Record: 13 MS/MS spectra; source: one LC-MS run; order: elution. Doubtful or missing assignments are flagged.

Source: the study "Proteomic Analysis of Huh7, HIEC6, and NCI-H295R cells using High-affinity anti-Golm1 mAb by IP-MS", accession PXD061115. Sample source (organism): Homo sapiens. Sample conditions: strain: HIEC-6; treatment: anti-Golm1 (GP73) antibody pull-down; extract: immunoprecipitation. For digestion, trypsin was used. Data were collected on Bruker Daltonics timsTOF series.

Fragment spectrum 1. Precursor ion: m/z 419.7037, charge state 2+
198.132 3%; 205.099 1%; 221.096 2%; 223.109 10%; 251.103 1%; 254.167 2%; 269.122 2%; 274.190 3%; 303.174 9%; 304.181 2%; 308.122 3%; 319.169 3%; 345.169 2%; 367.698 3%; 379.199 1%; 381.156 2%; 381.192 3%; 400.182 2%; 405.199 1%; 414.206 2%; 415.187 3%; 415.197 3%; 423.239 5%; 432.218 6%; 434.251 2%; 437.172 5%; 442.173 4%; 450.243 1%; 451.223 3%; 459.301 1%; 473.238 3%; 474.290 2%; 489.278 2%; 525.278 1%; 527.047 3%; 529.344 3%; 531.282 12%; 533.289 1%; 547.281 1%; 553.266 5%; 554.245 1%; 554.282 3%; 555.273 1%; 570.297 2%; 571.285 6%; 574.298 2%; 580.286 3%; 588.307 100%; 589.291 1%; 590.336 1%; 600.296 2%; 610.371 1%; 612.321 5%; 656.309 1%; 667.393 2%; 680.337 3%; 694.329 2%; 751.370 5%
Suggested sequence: SYGVENR(+14.02)
P(correct): 60%
Other contenders: SYGVE(+14.02)NR (prob. 30%)
Too few site-determining ions to place the modification firmly.
Measured neutral mass: 837.393 Da
Peaks accounted for (first sequence):
m/z 588.307: y5
m/z 531.282: y4
m/z 223.109: a2
m/z 303.174: y2
m/z 571.285: y5-17
m/z 432.218: y3
m/z 751.370: y6
m/z 415.197: y3-17
m/z 308.122: b3
m/z 414.206: y3-18
m/z 400.182: int. GVEN
m/z 570.297: y5-18
m/z 251.103: b2

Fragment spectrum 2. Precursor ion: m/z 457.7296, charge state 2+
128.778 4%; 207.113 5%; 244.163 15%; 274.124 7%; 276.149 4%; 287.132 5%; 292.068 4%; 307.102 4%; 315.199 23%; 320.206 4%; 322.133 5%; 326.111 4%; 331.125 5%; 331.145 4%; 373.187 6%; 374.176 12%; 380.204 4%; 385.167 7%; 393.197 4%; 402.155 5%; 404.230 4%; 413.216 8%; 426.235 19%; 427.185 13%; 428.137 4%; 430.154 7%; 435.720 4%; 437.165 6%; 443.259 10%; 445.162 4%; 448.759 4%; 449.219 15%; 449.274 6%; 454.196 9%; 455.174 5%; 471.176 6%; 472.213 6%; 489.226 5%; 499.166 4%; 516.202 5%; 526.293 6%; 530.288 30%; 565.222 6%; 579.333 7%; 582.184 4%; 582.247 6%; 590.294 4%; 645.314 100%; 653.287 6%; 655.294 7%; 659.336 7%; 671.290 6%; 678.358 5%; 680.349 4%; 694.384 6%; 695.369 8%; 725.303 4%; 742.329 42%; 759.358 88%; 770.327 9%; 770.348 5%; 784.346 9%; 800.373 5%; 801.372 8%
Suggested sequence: (+42.01)-LNDSQAPK
P(correct): 90%
Formula: C38H63N11O15 | Share of listed intensity explained: 60% | Measured neutral mass: 913.445 Da
Peaks accounted for:
m/z 645.314: y6
m/z 759.358: y7
m/z 742.329: y7-17
m/z 530.288: y5
m/z 315.199: y3
m/z 426.235: y4-17
m/z 449.219: prec-17(2+)
m/z 244.163: y2
m/z 443.259: y4
m/z 454.196: b4-18
m/z 385.167: b3
m/z 582.247: b5-18
m/z 671.290: b6
m/z 653.287: b6-18
m/z 455.174: b4-17
m/z 402.155: int. DSQA
m/z 287.132: int. SQA
m/z 445.162: int. NDSQ

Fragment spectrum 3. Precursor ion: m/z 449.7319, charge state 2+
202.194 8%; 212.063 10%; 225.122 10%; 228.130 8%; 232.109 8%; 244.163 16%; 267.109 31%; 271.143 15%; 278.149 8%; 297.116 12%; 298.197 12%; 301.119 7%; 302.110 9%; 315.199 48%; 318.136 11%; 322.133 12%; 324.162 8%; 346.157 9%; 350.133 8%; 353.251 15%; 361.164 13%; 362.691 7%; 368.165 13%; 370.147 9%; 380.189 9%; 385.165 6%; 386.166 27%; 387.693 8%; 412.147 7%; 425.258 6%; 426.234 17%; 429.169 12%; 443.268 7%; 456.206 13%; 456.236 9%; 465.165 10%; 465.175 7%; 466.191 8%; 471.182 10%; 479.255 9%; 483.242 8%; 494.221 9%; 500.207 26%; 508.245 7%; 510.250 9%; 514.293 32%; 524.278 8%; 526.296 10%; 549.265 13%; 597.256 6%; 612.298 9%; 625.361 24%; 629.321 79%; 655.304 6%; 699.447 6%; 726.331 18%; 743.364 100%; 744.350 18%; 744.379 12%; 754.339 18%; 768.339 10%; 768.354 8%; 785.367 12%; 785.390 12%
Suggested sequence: (+42.01)-LNDAQAPK
P(correct): 90%
Formula: C38H63N11O14 | Share of listed intensity explained: 42% | Measured neutral mass: 897.449 Da
Peaks accounted for:
m/z 743.364: y7
m/z 629.321: y6
m/z 315.199: y3
m/z 514.293: y5
m/z 386.166: int. DAQA
m/z 726.331: y7-17
m/z 426.234: y4-17
m/z 244.163: y2
m/z 456.206: b4
m/z 429.169: int. NDAQ
m/z 612.298: y6-17
m/z 443.268: y4
m/z 385.165: b3
m/z 655.304: b6

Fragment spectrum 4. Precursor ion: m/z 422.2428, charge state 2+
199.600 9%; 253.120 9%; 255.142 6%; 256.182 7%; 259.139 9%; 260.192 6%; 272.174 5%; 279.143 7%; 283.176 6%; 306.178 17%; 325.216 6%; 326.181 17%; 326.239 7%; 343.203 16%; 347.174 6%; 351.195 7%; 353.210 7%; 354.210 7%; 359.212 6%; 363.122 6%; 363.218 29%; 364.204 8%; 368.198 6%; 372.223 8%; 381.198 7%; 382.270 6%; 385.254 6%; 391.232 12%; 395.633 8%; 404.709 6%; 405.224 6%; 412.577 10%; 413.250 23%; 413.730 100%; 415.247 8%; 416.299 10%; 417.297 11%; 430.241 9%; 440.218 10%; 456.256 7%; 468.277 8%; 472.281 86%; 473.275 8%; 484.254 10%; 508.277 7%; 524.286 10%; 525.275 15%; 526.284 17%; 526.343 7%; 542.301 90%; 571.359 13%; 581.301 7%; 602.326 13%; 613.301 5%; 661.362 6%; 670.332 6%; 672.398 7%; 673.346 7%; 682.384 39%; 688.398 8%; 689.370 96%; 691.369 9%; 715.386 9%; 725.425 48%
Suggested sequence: (+26.02)-KFQAPAR
P(correct): 45%
Measured neutral mass: 842.471 Da
Peaks accounted for:
m/z 413.730: prec-17(2+)
m/z 689.370: y6
m/z 542.301: y5
m/z 326.181: y3-17
m/z 343.203: y3
m/z 525.275: y5-17
m/z 484.254: b4-17
m/z 430.241: b3
m/z 581.301: b5-17
m/z 347.174: int. FQA

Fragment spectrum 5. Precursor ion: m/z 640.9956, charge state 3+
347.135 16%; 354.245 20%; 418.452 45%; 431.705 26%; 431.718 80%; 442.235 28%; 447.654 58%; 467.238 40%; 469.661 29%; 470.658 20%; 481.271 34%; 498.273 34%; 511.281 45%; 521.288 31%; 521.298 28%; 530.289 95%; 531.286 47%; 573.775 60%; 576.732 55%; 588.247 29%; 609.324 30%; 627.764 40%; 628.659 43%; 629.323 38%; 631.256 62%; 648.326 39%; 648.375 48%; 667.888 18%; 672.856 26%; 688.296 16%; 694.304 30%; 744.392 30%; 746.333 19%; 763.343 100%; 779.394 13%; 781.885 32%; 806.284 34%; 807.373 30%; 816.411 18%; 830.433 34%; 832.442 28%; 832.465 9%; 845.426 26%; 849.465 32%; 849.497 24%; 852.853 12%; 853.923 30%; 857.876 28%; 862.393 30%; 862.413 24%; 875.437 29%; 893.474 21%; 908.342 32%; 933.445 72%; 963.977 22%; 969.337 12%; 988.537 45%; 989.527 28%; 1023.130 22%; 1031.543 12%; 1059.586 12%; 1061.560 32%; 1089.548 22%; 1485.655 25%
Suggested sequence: TLKGETTTK(+27.99)AVDAETAEK
P(correct): 40%
Measured neutral mass: 1919.965 Da
Peaks accounted for:
m/z 763.343: y7
m/z 530.289: b10(2+)
m/z 431.718: y8(2+)
m/z 933.445: y9
m/z 511.281: b5-18
m/z 988.537: b9
m/z 467.238: y9(2+)
m/z 648.326: y6
m/z 521.288: b10-18(2+)
m/z 853.923: y16(2+)
m/z 832.442: b8
m/z 672.856: b13(2+)
m/z 845.426: y16-17(2+)
m/z 862.413: y8
m/z 1089.548: y10
m/z 746.333: y7-17
m/z 779.394: b15-17(2+)
m/z 1059.586: b10

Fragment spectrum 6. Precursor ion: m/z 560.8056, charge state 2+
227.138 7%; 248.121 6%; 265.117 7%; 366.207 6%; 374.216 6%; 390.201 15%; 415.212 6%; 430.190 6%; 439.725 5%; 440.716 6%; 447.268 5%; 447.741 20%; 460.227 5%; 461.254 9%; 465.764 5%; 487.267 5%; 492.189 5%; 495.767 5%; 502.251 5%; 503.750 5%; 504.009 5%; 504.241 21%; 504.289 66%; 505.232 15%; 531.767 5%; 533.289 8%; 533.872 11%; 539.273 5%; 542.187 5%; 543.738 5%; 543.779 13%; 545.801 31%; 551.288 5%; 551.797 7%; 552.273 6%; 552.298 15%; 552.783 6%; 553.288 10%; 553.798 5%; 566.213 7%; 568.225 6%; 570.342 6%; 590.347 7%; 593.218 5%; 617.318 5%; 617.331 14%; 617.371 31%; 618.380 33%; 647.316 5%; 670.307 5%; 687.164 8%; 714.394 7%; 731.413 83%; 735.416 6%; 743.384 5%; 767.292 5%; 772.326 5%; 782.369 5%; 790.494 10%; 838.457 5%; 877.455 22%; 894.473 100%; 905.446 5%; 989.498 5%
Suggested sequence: (+26.02)-SLYNLGGSKR
P(correct): 85%
Share of listed intensity explained: 55% | Measured neutral mass: 1119.597 Da
Peaks accounted for:
m/z 894.473: y8
m/z 731.413: y7
m/z 504.289: y5
m/z 617.371: y6
m/z 877.455: y8-17
m/z 504.241: b4
m/z 447.741: y8(2+)
m/z 390.201: b3
m/z 552.298: prec-17(2+)
m/z 617.331: b5
m/z 227.138: b2
m/z 551.797: prec-18(2+)
m/z 714.394: y7-17
m/z 366.207: y7(2+)
m/z 447.268: y4
m/z 487.267: y5-17
m/z 495.767: y9-17(2+)

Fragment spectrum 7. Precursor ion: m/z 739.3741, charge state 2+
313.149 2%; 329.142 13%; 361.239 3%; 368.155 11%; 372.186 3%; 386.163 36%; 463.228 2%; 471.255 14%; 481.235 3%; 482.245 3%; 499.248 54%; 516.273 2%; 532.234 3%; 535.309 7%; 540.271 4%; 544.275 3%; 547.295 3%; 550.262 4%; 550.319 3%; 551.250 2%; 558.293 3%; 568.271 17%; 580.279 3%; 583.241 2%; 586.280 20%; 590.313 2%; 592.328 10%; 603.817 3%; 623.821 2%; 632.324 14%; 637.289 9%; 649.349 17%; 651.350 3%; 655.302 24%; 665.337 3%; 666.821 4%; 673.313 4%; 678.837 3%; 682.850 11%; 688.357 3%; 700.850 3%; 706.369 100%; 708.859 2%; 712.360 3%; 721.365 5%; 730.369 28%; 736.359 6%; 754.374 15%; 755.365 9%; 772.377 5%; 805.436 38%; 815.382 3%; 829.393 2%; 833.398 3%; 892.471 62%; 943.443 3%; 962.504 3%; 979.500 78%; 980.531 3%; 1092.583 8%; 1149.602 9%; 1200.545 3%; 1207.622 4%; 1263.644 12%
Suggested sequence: (+42.01)-ATGGGLSSVGGGSSTIK
P(correct): 90%
Formula: C60H104N18O25 | Share of listed intensity explained: 85% | Measured neutral mass: 1476.734 Da
Peaks accounted for:
m/z 706.369: y8
m/z 979.500: y11
m/z 892.471: y10
m/z 499.248: b6
m/z 805.436: y9
m/z 386.163: b5
m/z 730.369: prec-18(2+)
m/z 655.302: b8-18
m/z 586.280: b7
m/z 568.271: b7-18
m/z 649.349: y7
m/z 754.374: b9-18
m/z 632.324: y15(2+)
m/z 471.255: a6
m/z 329.142: b4
m/z 1263.644: y15
m/z 682.850: y16(2+)
m/z 368.155: b5-18
m/z 592.328: y6
m/z 1149.602: y13
m/z 1092.583: y12
m/z 535.309: y5
m/z 772.377: b9
m/z 673.313: b8
m/z 688.357: y8-18
m/z 481.235: b6-18
m/z 361.239: y3
m/z 1200.545: b15-18
m/z 943.443: b12
m/z 603.817: y14(2+)
m/z 623.821: y15-17(2+)
m/z 829.393: b10

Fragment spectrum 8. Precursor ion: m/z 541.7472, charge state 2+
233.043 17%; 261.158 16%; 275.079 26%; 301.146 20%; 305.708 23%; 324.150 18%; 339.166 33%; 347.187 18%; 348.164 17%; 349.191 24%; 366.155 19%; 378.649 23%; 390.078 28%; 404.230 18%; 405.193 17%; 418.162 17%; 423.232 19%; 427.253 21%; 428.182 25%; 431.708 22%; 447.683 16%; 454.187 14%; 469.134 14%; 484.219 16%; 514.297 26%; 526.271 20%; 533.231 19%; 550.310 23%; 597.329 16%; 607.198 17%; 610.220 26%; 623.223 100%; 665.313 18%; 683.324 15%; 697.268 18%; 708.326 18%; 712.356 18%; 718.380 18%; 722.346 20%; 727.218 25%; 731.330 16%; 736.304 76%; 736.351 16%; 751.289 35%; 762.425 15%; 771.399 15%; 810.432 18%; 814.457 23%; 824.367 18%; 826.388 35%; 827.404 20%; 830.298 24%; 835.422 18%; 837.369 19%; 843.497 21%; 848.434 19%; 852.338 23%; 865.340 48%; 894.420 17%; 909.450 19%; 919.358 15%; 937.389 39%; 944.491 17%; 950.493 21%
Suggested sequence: C(+39.99)LNDHLEAK
P(correct): 70%
Measured neutral mass: 1081.480 Da
Peaks accounted for:
m/z 623.223: b5
m/z 736.304: b6
m/z 865.340: b7
m/z 826.388: y7
m/z 533.231: prec-17(2+)
m/z 712.356: y6
m/z 347.187: y3
m/z 348.164: y6-17(2+)
m/z 405.193: y7-17(2+)
m/z 597.329: y5
m/z 919.358: b8-17
m/z 469.134: b4-17

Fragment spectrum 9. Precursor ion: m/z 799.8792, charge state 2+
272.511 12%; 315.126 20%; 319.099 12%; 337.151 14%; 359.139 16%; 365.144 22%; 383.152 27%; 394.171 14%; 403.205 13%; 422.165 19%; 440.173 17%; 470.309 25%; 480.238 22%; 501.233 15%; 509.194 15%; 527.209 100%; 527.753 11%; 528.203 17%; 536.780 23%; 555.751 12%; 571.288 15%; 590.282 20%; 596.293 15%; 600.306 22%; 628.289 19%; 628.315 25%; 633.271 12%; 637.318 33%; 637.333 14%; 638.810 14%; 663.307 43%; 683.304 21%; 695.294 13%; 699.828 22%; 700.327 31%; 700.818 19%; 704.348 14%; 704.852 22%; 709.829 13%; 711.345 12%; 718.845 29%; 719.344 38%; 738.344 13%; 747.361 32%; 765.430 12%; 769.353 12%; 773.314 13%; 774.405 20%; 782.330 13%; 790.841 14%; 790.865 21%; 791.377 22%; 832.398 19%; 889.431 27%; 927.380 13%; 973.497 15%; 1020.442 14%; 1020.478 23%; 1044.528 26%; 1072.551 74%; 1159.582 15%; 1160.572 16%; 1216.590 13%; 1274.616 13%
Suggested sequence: RISIGGGSC(+57.02)AISGGYGS
P(correct): 99%
Formula: C65H107N21O24S | Share of listed intensity explained: 45% | Measured neutral mass: 1597.744 Da
Peaks accounted for:
m/z 527.209: y6
m/z 1072.551: b11
m/z 719.344: b15(2+) 13C
m/z 637.318: b14(2+)
m/z 747.361: b16(2+)
m/z 718.845: b15(2+)
m/z 383.152: y4
m/z 628.315: b14-18(2+)
m/z 470.309: b4
m/z 536.780: b11(2+)
m/z 791.377: prec-17(2+)
m/z 480.238: b10(2+)
m/z 365.144: y4-18
m/z 790.865: prec-18(2+)
m/z 422.165: y5-18
m/z 440.173: y5
m/z 509.194: y6-18
m/z 571.288: b12-18(2+)
m/z 1159.582: b12
m/z 738.344: b16-18(2+)
m/z 1216.590: b13

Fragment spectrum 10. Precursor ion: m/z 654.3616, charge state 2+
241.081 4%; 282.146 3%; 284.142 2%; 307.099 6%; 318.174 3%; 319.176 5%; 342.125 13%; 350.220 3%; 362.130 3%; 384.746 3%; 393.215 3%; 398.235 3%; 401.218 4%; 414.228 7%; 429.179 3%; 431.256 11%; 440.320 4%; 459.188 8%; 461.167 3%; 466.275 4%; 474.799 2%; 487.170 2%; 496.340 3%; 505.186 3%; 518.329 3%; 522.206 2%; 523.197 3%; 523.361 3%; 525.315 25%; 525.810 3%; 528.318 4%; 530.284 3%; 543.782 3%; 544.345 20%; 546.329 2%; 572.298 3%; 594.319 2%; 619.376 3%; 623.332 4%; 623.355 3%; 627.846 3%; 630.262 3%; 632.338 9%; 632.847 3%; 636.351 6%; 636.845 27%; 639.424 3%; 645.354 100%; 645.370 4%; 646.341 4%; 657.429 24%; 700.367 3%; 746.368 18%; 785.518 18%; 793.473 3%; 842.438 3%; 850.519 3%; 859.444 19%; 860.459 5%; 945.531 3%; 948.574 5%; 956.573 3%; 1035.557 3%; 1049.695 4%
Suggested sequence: (+42.01)-TDTYKLILNGK
P(correct): 90%
Formula: C59H98N14O19 | Share of listed intensity explained: 63% | Measured neutral mass: 1306.709 Da
Peaks accounted for:
m/z 645.354: prec-18(2+)
m/z 525.315: y9(2+)
m/z 657.429: y6
m/z 544.345: y5
m/z 859.444: b7-18
m/z 746.368: b6-18
m/z 785.518: y7
m/z 342.125: b3-18
m/z 431.256: y4
m/z 414.228: y4-17
m/z 948.574: y8
m/z 466.275: y8-17(2+)
m/z 241.081: b2-18
m/z 384.746: y7-17(2+)
m/z 518.329: int. YKLI
m/z 523.197: b4
m/z 543.782: b9-18(2+)
m/z 318.174: y3
m/z 398.235: int. ILNG
m/z 505.186: b4-18
m/z 572.298: b10-18(2+)
m/z 474.799: y8(2+)

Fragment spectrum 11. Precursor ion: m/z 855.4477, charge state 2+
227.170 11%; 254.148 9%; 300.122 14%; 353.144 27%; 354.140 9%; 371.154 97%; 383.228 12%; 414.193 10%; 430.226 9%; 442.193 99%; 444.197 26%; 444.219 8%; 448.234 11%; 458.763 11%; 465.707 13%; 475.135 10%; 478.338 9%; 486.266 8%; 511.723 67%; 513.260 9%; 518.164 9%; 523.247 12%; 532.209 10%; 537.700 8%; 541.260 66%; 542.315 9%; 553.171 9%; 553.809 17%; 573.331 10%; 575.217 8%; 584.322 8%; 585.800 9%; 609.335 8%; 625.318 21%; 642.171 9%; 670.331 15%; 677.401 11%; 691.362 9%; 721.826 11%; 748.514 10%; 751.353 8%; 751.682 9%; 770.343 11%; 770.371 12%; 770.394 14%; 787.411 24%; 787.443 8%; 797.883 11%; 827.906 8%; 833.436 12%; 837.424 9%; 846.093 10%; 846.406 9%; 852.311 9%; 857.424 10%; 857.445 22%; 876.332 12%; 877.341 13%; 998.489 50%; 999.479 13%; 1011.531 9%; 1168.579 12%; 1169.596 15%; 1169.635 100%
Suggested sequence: (+42.01)-EAQAVPATLPELEATK
P(correct): 40%
Measured neutral mass: 1708.881 Da
Peaks accounted for:
m/z 1169.635: y11
m/z 442.193: b4
m/z 371.154: b3
m/z 541.260: b5
m/z 353.144: b3-18
m/z 787.411: y7
m/z 770.394: y7-17
m/z 383.228: int. PATL
m/z 523.247: b5-18
m/z 448.234: y4
m/z 414.193: a4
m/z 513.260: a5
m/z 430.226: y4-18

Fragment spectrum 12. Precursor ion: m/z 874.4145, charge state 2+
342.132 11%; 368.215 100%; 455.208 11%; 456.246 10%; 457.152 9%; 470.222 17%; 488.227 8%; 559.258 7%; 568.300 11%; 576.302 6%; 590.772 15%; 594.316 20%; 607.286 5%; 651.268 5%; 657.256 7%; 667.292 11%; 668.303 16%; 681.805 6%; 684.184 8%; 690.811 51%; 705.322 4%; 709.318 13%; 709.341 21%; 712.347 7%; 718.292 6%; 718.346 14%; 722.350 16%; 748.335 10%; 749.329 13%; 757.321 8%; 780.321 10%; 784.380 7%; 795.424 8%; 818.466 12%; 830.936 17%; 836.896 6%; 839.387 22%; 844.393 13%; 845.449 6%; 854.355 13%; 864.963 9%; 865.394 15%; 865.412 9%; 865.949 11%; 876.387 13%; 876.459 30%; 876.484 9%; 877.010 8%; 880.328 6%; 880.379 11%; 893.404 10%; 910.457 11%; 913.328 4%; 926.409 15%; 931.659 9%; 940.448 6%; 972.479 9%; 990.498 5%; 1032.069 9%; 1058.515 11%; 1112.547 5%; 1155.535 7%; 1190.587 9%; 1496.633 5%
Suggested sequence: (+26.02)-LLDPEDISVDHPDEK
P(correct): 85%
Share of listed intensity explained: 40% | Measured neutral mass: 1746.814 Da
Peaks accounted for:
m/z 368.215: b3
m/z 690.811: y12(2+)
m/z 839.387: y7
m/z 709.341: b6
m/z 594.316: b5
m/z 470.222: y4-18
m/z 926.409: y8
m/z 455.208: y8-17(2+)
m/z 748.335: y13(2+)
m/z 457.152: int. DPED
m/z 865.412: prec-18(2+)
m/z 488.227: y4
m/z 576.302: b5-18
m/z 681.805: y12-18(2+)
m/z 607.286: y5-18
m/z 990.498: b9-18

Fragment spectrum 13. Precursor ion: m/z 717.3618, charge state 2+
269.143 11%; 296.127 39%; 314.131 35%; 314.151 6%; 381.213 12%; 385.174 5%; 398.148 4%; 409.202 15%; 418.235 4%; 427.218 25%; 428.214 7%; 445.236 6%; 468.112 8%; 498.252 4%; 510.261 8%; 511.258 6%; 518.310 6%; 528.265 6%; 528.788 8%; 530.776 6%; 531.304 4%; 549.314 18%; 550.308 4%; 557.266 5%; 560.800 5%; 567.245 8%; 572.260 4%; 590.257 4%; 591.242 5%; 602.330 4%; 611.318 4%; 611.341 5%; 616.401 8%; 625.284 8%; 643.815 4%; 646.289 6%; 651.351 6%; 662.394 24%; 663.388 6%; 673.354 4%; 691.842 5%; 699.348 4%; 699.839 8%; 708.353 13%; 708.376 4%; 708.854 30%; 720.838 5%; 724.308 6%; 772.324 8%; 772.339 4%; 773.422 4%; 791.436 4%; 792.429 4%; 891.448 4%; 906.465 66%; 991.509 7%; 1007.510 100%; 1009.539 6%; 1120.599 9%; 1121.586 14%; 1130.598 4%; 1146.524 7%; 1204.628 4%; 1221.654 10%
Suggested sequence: (+26.02)-ADTLTDEINFLR
P(correct): 85%
Share of listed intensity explained: 65% | Measured neutral mass: 1432.709 Da
Peaks accounted for:
m/z 1007.510: y8
m/z 906.465: y7
m/z 296.127: b3-18
m/z 314.131: b3
m/z 708.854: prec-17(2+)
m/z 427.218: b4
m/z 662.394: y5
m/z 549.314: y4
m/z 409.202: b4-18
m/z 708.353: prec-18(2+)
m/z 1221.654: y10
m/z 1120.599: y9
m/z 625.284: b6-18
m/z 510.261: b5-18
m/z 1146.524: b10
m/z 528.265: b5
m/z 560.800: y9(2+)
m/z 773.422: y6-18
m/z 1204.628: y10-17
m/z 772.339: b7
m/z 791.436: y6
m/z 602.330: y10-18(2+)
m/z 531.304: y4-18
m/z 611.318: y10(2+)